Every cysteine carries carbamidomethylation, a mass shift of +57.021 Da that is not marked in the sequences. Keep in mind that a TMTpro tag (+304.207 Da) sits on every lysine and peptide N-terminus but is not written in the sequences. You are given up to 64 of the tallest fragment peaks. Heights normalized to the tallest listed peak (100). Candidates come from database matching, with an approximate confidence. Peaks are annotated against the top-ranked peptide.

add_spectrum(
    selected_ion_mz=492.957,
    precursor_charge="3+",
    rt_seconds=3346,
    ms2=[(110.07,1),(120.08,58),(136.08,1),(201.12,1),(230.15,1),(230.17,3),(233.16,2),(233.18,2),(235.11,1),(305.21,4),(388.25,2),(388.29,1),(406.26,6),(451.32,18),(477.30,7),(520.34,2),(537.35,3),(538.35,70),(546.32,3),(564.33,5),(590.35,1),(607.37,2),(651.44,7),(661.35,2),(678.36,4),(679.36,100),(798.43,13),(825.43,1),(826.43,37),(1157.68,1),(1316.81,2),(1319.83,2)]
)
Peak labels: y1 +K 451.32; y2 +S 538.35; y3 +I 651.44; b1 +T 406.26; b2 +A 477.30; b3 +S 564.33; b4 +D 679.36; b5 +F 826.43; y2-18 520.34; b3-18 546.32; b4-18 661.35; a5 798.43; IS internal 201.12; imm. F 120.08; intact tag 305.21
Proposed peptide: TASDFISK (confident)
Modifications: only the fixed ones | Calculated monoisotopic mass: 1475.8481 Da | Intensity explained: 91% | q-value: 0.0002

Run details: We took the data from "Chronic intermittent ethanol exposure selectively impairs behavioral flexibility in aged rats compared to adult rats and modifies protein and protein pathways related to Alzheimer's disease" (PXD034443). Biological source: Rattus norvegicus. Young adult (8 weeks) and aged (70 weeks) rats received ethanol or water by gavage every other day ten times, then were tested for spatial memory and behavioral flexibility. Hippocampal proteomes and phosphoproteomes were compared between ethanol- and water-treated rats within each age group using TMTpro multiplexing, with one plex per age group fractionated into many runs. The sample: material: hippocampus; time: aged (70 weeks old at start); tmt mix: ethanol gavage and water gavage rats; fraction: 6. Proteins were proteolysed with trypsin. The instrument was Q Exactive HF.